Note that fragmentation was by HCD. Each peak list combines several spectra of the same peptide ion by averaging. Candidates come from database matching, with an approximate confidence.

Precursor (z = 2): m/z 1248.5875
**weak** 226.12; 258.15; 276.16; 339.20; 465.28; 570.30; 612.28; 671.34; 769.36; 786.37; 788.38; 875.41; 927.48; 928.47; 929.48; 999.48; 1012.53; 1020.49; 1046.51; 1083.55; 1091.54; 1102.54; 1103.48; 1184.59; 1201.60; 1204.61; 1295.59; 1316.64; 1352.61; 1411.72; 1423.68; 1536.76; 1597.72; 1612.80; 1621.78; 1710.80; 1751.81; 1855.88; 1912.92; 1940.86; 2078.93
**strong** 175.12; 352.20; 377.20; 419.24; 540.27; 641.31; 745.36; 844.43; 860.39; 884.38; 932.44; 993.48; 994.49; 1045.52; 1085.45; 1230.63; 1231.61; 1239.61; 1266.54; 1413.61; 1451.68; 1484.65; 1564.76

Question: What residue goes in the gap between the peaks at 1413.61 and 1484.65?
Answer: The gap amounts to 71.04; the matching residue is alanine (A) at residue mass 71.04.

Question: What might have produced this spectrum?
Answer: {"DKLAQDDLLAFYQDDPNDPFR": "firm, 99%"}

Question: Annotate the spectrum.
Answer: 175.12 is y1; 226.12 is b2-18; 339.20 is b3-18; 419.24 is y3; 671.34 is b6; 745.36 is y6; 786.37 is b7; 860.39 is y7; 1012.53 is b9; 1083.55 is b10; 1085.45 is y9-18; 1103.48 is y9; 1230.63 is b11; 1266.54 is y10; 1413.61 is y11; 1484.65 is y12; 1597.72 is y13; 1710.80 is y14; 1751.81 is b15; 1940.86 is y16

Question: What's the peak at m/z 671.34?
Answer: m/z 671.34 is due to b6, that is, the first 6 residues (DKLAQD), charge 1+.

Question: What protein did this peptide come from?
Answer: Lipoprotein NlpI (nlpI, P0AFB1), residues 146 to 166.

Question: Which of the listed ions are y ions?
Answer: y1, y3, y6, y7, y9, y10, y11, y12, y13, y14 and y16.